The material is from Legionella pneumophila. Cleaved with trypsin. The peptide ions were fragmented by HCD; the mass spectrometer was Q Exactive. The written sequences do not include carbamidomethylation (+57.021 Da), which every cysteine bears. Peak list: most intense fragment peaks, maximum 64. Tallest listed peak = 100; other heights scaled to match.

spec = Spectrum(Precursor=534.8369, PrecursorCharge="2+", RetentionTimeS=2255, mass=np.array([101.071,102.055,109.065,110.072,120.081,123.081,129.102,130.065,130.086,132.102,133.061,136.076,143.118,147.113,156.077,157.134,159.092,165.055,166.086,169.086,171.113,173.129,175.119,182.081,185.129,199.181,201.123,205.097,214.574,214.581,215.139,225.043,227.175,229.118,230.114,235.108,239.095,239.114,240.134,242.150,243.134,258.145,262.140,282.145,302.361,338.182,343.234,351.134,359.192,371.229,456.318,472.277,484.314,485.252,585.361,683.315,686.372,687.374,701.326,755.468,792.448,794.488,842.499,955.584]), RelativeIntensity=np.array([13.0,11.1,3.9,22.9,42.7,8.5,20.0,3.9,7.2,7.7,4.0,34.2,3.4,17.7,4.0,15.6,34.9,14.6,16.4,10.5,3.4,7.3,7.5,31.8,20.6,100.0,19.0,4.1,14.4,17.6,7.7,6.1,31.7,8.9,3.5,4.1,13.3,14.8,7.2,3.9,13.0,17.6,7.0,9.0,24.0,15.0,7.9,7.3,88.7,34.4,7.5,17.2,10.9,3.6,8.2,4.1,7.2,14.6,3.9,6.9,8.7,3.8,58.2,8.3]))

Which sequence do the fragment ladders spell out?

Charge 2+ and m/z 534.8369 put the neutral mass of the precursor at 1067.659 Da.

Reading from the C-terminal end, the y series starts at water plus a proton (19.018):
y1 147.113: +128.095 = K
y2 262.140: +115.027 = D
y3 359.192: +97.052 = P
y4 472.277: +113.085 = L/I
y5 585.361: +113.084 = L/I
y7 755.468: +170.107 = a gap (could be A + V, or G + L/I, in either order)
y8 842.499: +87.031 = S
y9 955.584: +113.085 = L/I
Delta (MH+ - last y): 113.08 = L/I

Reading the b ions from the N-terminus, with a proton (1.007) as the start:
b2 227.175: +226.168 = a gap consistent with L/I + L/I
b4 371.229: +144.054 = a gap (could be G + S, in either order)
b5 484.314: +113.085 = L/I

The complement of y 755.468 lies 57.02 from b 371.229: G

The matching sequence is LLSGLIIPDK, which has a calculated mass of 1067.659 Da. Note that the steps do not separate L from I.

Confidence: 99%
Fragment annotation:
ion	m/z
y1	147.113
y2	262.140
y3	359.192
y4	472.277
y5	585.361
y7	755.468
y8	842.499
y9	955.584
b2	227.175
b4	371.229
b5	484.314
y1-H2O	129.102
y1-NH3	130.086
a2	199.181
a4	343.234
a5	456.318
int LSG-H2O	240.134
int LSG	258.145